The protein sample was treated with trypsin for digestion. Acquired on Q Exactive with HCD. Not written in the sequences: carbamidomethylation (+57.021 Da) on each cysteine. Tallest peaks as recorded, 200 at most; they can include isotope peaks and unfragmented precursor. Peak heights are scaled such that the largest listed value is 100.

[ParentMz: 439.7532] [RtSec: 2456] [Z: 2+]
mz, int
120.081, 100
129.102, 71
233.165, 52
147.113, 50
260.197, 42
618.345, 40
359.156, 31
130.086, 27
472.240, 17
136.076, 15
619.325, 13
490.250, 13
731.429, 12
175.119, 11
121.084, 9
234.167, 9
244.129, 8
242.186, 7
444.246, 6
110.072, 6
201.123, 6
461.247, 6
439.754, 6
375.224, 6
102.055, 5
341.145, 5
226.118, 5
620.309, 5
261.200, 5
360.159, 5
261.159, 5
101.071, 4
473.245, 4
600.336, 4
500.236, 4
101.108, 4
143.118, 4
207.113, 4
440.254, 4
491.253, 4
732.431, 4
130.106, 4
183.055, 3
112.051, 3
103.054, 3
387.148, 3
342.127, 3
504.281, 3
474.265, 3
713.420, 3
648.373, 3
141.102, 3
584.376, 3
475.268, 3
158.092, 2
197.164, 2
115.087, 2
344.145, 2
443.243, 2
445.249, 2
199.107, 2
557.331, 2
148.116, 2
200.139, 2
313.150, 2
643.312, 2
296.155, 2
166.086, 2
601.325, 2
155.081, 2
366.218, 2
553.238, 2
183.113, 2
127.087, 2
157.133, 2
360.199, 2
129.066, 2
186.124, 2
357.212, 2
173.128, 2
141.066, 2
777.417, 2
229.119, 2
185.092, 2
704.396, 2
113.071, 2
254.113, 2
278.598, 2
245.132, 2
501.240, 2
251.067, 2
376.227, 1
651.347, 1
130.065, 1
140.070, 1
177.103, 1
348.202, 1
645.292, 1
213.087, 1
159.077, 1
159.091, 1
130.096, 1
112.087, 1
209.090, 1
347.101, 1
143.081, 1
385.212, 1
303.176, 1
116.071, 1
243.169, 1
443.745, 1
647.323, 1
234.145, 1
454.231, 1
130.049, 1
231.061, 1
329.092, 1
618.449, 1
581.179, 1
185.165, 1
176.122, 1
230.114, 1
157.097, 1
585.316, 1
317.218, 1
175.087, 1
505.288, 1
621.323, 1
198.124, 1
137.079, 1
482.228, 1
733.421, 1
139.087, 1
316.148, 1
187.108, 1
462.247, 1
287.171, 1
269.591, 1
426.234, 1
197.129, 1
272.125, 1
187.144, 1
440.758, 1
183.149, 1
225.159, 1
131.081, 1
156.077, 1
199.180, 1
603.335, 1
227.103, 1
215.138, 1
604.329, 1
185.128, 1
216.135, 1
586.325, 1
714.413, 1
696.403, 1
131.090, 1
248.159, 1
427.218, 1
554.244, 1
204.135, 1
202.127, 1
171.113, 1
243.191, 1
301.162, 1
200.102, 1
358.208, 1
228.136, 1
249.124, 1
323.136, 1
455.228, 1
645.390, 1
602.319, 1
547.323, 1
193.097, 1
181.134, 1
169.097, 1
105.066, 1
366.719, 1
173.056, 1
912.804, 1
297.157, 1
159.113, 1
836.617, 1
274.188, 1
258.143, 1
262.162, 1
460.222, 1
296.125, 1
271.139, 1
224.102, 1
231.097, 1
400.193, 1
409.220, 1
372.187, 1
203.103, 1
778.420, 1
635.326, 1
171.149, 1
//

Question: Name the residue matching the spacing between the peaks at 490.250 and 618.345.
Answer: gap=128.095; residue=lysine (K); residue mass=128.095

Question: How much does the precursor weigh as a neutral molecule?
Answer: 877.492 Da, the result of (m/z minus 1.00728) times 2.

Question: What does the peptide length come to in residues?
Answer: It has 7 residues.

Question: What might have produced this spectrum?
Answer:
#1 FIKDDIK (0.99)

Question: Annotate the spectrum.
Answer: F immonium (120.081) | y1-H2O (129.102) | a2 (233.165) | y1 (147.113) | y2 (260.197) | y5 (618.345) | internal KDD (359.156) | y1-NH3 (130.086) | y4-H2O (472.240) | y4 (490.250) | y6 (731.429) | F immonium iso1 (121.084) | a2 iso1 (234.167) | b4-NH3++ (244.129) | y2-H2O (242.186) | internal DI-CO (201.123) | parent++ (439.754) | y3 (375.224) | y2 iso1 (261.200) | internal KDD iso1 (360.159) | b2 (261.159) | y4-H2O iso1 (473.245) | y5-H2O (600.336) | K immonium (101.108) | parent++ iso1 (440.254) | y4 iso1 (491.253) | y6 iso1 (732.431) | b4 (504.281) | y6-H2O (713.420) | internal DDI (344.145) | y1 iso1 (148.116) | y5-NH3 (601.325) | y6++ (366.218) | y3-H2O (357.212) | internal DI (229.119) | y3 iso1 (376.227) | y2-NH3 (243.169) | internal DD (231.061) | b4 iso1 (505.288) | parent++ iso2 (440.758) | internal DI-CO iso1 (202.127) | y2-H2O iso1 (243.191) | y5-NH3++ (301.162) | y6++ iso1 (366.719) | b2 iso1 (262.162)